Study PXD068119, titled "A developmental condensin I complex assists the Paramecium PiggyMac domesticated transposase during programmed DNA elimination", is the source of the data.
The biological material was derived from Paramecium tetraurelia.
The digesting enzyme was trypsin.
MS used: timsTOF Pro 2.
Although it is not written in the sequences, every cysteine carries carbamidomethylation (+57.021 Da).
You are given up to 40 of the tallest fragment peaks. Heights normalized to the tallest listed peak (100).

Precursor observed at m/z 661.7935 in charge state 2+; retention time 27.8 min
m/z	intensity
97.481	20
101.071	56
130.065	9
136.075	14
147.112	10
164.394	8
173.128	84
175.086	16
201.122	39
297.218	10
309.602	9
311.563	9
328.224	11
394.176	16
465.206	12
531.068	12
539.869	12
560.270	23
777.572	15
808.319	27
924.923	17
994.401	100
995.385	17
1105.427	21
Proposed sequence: SLQWNNDASCK (99%)
Mods: only the fixed ones; Mass error: +0.3 ppm; Matched intensity: 64%; Cleavages seen: 6 of 10; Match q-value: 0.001; Neutral mass: 1321.572 Da
Matched peaks:
101.071 Imm-Q
147.112 y1
173.128 a2
201.122 b2
394.176 y3
465.206 y4
808.319 y7
994.401 y8
1105.427 y9-NH3